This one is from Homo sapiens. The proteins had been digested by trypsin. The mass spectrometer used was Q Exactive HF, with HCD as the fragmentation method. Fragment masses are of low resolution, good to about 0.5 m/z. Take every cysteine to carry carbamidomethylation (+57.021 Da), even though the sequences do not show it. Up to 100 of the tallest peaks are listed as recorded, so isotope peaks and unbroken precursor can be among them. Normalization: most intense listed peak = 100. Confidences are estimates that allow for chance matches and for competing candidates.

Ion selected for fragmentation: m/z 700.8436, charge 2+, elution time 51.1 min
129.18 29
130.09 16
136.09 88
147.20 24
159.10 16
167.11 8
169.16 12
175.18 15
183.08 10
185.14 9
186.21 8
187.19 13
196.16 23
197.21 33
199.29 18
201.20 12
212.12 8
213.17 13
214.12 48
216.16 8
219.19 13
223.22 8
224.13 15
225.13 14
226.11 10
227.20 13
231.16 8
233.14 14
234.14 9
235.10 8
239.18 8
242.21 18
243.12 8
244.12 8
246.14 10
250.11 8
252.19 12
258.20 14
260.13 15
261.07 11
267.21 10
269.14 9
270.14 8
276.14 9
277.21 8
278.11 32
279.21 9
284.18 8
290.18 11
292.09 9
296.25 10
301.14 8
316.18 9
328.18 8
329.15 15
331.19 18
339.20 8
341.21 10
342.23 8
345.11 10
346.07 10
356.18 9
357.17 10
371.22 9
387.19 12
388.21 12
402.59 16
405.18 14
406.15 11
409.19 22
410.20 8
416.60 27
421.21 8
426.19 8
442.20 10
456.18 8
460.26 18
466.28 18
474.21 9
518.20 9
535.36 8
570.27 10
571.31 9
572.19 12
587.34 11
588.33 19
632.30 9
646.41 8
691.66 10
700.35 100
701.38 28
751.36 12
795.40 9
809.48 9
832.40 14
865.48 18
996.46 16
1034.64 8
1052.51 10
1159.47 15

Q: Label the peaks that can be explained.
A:
* 147.20 = y1
* 260.13 = y2
* 331.19 = y3
* 460.26 = y4
* 588.33 = y5
* 751.36 = y6
* 865.48 = y7
* 996.46 = y8
* 1159.47 = y9
* 405.18 = b3
* 129.18 = y1-H2O
* 224.13 = b2-H2O
* 387.19 = b3-H2O
* 518.20 = b4-H2O
* 632.30 = b5-H2O
* 795.40 = b6-H2O
* 1052.51 = b8-H2O
* 214.12 = a2
* 242.21 = b2 or y2-H2O
* 136.09 = Y immonium

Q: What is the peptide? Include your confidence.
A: QLYMNYQEALK
Certainty: almost certain

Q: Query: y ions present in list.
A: y1, y2, y3, y4, y5, y6, y7, y8 and y9.

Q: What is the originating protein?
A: Ras-associated and pleckstrin homology domains-containing protein 1 (RAPH1, Q70E73), residues 508 to 518.